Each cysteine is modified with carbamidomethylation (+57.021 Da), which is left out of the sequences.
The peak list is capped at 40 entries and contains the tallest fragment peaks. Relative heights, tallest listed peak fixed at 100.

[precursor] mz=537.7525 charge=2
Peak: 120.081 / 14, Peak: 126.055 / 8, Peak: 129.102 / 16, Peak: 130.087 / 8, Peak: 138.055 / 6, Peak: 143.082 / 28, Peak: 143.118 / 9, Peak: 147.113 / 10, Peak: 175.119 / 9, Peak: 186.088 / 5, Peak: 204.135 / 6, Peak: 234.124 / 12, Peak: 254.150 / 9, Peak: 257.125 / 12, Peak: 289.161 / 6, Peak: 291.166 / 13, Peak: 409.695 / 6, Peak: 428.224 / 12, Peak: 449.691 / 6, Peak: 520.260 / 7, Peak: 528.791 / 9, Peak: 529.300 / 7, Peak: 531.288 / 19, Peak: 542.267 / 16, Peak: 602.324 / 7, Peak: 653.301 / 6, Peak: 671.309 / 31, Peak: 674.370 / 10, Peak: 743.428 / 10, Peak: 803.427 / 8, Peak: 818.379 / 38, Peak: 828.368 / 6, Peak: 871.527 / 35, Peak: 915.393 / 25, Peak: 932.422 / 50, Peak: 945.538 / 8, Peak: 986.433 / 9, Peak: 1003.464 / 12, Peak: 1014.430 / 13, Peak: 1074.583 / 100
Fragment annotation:
- 932.422: y8
- 818.379: y7
- 671.309: y6
- 143.082: b2
- 915.393: y8-NH3
- 542.267: y5
- 129.102: y1-H2O
- 120.081: immonium F
- 291.166: y3
- 257.125: b3
- 1003.464: y9
- 428.224: y4
- 147.113: y1
- 986.433: y9-NH3
- 130.087: y1-NH3
- 653.301: y6-H2O
- 204.135: y2
- 409.695: y7++
- 186.088: internal AN
Ranking:
- AANFENHSGK (99%)
Modifications: none
Calculated mass: 1073.4890 Da
Precursor error: +1.3 ppm
Share of listed intensity explained: 51%
Backbone bonds with an ion: 9 of 9
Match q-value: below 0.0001
Source protein: Vinculin (VCL, P18206)
Taxon: Homo sapiens
Observed mass: 1073.490 Da
Order not fixed by the main ion series: none

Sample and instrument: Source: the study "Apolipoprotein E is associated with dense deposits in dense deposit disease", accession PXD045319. Organism(s): Homo sapiens. Conditions of this sample: material: laser-microdissected glomeruli (FFPE kidney biopsy). Proteolysis was carried out with trypsin.